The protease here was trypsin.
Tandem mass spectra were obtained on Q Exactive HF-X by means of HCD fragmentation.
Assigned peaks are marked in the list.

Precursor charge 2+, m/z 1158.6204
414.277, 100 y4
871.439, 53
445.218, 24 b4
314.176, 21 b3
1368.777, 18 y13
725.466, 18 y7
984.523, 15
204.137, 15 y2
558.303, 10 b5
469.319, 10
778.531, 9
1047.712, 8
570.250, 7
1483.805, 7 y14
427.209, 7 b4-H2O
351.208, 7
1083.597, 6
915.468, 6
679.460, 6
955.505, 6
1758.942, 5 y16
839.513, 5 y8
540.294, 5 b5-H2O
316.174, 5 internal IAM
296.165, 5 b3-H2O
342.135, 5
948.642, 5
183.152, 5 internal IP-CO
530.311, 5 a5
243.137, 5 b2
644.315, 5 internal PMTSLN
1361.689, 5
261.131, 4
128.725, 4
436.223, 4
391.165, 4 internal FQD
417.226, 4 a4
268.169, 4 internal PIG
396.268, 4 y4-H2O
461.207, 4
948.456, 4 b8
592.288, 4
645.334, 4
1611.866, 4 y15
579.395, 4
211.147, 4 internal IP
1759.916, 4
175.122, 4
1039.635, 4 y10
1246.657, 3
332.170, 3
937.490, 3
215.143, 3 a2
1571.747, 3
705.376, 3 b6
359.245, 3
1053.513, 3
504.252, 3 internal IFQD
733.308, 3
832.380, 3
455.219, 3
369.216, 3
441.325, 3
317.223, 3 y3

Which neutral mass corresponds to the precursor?
Evaluating 2 × (m/z − 1.00728) gives 2315.226 Da.

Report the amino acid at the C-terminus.
It is lysine (K).

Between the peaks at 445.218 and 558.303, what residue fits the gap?
Gap: 113.085 | Match: leucine or isoleucine (L/I) | Residue mass: 113.084

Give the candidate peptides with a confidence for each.
1) EIAMIFQDPMTSLNPTIPIGK (prob. 99%)

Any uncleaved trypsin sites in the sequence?
No site was missed.

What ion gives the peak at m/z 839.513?
m/z: 839.513 | Ion: y8 | Description: the last 8 residues (NPTIPIGK), charge 1+

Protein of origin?
ABC transporter ATP-binding protein (oppD, A0A1D2K3E4, Brochothrix thermosphacta), residues 94 to 114.

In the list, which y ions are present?
y2, y3, y4, y7, y8, y10, y13, y14, y15 and y16.